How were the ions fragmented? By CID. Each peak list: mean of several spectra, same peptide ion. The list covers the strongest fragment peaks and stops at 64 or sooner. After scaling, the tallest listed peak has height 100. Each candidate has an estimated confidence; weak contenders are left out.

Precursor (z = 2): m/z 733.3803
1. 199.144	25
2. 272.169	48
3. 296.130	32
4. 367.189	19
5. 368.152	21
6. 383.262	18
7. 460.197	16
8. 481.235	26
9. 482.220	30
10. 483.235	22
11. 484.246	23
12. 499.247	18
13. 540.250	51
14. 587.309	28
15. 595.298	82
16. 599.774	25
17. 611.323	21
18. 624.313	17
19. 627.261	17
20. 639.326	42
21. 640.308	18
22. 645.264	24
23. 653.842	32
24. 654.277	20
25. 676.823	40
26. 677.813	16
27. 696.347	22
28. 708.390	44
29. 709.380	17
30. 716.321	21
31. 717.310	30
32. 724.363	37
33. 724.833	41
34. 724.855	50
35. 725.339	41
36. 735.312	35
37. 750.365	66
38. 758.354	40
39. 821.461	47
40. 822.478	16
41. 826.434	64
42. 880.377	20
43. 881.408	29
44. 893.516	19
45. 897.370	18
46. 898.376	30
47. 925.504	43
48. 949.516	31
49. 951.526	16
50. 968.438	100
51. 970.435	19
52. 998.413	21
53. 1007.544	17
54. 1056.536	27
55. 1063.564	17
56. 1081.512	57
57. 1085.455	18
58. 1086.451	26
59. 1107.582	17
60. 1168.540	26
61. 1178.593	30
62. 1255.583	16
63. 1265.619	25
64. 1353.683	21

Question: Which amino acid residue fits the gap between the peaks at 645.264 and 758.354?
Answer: The gap amounts to 113.090; the matching residue is leucine or isoleucine (L/I) at residue mass 113.084.

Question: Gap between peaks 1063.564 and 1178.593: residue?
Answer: Peak-to-peak difference 115.029; matches aspartate (D), residue mass 115.027.

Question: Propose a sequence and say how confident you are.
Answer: ISSDGGGALIIDYGK (prob. 0.99)

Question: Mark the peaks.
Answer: {"367.189": "y3+", "482.220": "y4+", "595.298": "y5+", "708.390": "y6+", "821.461": "y7+", "949.516": "y9+", "1063.564": "y11+", "1178.593": "y12+", "1265.619": "y13+", "676.823": "y14++", "460.197": "b5+", "645.264": "b8+", "758.354": "b9+", "624.313": "y13-H2O++", "627.261": "b8-H2O+", "1081.512": "b12-H2O+", "724.363": "prec-H2O++", "724.855": "prec-NH3++", "822.478": "y7+ isotope"}

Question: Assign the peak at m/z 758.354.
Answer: That peak, m/z 758.354, is b9+: the first 9 residues (ISSDGGGAL), charge 1+.

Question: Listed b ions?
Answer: b5, b8 and b9.